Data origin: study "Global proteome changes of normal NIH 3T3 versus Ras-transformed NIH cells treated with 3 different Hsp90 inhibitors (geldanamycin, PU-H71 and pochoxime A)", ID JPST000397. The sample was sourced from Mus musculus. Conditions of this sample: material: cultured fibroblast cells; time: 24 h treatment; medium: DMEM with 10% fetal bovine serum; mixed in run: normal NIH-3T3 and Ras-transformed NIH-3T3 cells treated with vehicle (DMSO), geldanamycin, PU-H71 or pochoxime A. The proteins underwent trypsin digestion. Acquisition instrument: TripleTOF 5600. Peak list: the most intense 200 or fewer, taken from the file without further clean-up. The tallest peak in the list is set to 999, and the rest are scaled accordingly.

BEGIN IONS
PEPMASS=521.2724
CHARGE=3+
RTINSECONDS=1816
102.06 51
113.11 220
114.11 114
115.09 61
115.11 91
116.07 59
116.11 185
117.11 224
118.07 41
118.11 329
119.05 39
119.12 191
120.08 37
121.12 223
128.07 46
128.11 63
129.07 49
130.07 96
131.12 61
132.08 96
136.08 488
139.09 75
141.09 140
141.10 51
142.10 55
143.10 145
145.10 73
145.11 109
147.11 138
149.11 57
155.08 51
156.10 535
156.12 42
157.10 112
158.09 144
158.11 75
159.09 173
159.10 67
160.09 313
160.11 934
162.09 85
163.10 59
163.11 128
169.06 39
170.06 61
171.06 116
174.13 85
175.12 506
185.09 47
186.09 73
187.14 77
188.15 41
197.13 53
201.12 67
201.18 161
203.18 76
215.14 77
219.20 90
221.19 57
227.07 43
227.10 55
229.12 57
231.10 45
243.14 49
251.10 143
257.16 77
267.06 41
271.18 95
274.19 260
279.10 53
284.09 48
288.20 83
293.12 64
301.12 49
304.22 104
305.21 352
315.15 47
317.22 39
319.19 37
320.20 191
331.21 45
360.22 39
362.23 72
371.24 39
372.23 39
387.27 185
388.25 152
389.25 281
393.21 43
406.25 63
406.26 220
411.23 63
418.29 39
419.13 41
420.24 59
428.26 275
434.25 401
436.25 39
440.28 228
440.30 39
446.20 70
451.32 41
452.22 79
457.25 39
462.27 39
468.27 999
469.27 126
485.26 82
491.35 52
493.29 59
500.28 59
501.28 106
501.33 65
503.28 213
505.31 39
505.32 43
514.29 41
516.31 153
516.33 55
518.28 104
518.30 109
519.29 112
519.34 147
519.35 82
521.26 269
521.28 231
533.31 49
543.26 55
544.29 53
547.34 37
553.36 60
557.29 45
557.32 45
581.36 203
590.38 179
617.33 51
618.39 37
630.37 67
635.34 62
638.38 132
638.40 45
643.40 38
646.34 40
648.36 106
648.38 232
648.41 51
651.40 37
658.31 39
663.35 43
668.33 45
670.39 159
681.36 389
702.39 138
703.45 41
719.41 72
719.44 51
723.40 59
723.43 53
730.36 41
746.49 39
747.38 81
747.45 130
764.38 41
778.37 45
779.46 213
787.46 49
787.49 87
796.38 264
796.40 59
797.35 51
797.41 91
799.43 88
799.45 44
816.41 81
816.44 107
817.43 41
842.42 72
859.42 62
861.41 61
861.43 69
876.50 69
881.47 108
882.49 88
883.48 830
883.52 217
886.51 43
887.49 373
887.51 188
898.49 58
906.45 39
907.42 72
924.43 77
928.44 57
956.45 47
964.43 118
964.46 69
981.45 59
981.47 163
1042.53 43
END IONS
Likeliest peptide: [+304.2054]-YLGQDYETLR
Confidence in the match: 0.99
Modified residues: an iTRAQ 8-plex tag on the N-terminus
Chemical formula: C63[13C]7H108N17[15N]O22
Calculated mass: 1560.8091 Da
Intensity explained: 30%
Bond coverage: 9 of 9
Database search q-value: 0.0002
Protein: Calpain-1 catalytic subunit (Capn1, O35350)
Position in protein: 37-46
Annotation: [(468.27, "b1"), (175.12, "y1"), (136.08, "Imm-Y"), (681.36, "y5"), (305.21, "intact tag"), (118.11, "tag reporter"), (389.25, "y3"), (796.38, "y6"), (440.28, "a1"), (117.11, "tag reporter"), (121.12, "tag reporter"), (113.11, "tag reporter"), (581.36, "b2"), (119.12, "tag reporter"), (116.11, "tag reporter"), (981.47, "y8"), (158.09, "y1-NH3"), (638.38, "b3"), (964.43, "y8-NH3"), (114.11, "tag reporter"), (518.30, "y4"), (881.47, "b5"), (501.28, "y4-NH3"), (271.18, "y2-NH3"), (115.11, "tag reporter"), (288.20, "y2"), (924.43, "y7"), (907.42, "y7-NH3"), (553.36, "a2"), (500.28, "y4-H2O"), (102.06, "Imm-E"), (778.37, "y6-H2O"), (663.35, "y5-H2O"), (371.24, "y3-H2O"), (372.23, "y3-NH3")]